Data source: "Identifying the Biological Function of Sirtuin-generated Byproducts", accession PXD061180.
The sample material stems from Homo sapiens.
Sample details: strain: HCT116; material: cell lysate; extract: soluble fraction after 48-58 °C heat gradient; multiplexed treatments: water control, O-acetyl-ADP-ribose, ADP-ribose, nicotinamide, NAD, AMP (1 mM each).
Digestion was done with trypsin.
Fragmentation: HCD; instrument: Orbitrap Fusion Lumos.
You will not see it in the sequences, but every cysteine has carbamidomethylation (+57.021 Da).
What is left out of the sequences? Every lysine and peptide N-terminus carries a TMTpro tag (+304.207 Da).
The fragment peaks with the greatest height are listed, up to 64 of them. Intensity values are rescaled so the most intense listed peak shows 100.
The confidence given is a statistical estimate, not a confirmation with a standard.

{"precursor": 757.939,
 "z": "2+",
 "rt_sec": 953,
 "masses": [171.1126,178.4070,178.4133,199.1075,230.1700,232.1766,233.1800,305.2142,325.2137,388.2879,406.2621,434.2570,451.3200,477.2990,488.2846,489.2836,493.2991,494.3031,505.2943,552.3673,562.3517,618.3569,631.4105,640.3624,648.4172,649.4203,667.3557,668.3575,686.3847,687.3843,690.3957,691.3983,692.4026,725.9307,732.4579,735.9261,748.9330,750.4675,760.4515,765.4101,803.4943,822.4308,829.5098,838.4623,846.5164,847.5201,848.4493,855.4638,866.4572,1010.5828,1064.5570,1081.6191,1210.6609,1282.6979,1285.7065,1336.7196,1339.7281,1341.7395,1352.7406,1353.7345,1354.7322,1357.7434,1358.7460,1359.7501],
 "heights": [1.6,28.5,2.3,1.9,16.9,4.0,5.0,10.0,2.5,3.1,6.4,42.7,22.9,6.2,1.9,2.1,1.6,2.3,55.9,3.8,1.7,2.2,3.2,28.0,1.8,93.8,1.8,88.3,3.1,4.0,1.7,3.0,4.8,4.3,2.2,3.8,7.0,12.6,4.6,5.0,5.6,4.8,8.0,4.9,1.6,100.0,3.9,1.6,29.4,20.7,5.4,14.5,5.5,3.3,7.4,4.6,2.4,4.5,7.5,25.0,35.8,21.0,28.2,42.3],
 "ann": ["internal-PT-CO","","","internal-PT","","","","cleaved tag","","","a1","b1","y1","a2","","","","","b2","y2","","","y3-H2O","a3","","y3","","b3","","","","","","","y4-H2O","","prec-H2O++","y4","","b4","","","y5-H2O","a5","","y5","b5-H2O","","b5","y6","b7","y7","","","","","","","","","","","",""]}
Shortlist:
#1 EAYPTPTK (confidence 99%)
Mods: only the fixed ones
Elemental formula: C57[13C]14H113N11[15N]4O20
Calculated monoisotopic mass: 1513.8637 Da
Explained intensity: 65%
Bonds covered: 7 of 7
Source protein: Oxysterol-binding protein-related protein 8 (OSBPL8, Q9BZF1)
Position in protein: 50-57
Species: Homo sapiens
Order taken from the database: none